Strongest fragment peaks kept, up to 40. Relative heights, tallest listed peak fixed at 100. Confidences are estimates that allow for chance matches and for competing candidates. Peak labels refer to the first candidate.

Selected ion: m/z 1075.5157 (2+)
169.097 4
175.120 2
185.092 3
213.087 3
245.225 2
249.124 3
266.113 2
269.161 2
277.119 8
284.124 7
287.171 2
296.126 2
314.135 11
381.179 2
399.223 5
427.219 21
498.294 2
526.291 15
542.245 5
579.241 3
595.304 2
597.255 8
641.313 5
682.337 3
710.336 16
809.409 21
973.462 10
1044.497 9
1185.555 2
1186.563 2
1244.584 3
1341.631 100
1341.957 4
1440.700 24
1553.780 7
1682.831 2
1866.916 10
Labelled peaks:
175.120	y1
973.462	y9
1044.497	y10
1244.584	y12
1341.631	y13
1440.700	y14
1553.780	y15
1682.831	y16
1866.916	y18
213.087	b2
284.124	b3
381.179	b4
597.255	b6
710.336	b7
809.409	b8
266.113	b3-H2O
579.241	b6-H2O
185.092	a2
169.097	internal PA
296.126	internal PSE-H2O
314.135	internal PSE
427.219	internal PSEI
526.291	internal PSEIV
Matches:
- DPAPSEIVPAEAPEESAGIDR	very strong, 99%
Chemical formula: C91H144N24O36
Share of listed intensity explained: 86%
Cleavages seen: 11 of 20
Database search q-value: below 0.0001
Species: Paracoccus denitrificans
Order taken from the database: D1-P2, A10-E11, P13-D20

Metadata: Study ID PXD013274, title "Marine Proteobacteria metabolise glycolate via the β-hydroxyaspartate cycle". Organism of origin: Paracoccus denitrificans PD1222. Conditions of this sample: strain: PD1222; material: cells; time: mid-exponential phase; extract: SDS lysate, tryptic peptides (SP3). Protease for the digest: trypsin. Instrument for these spectra: Q Exactive.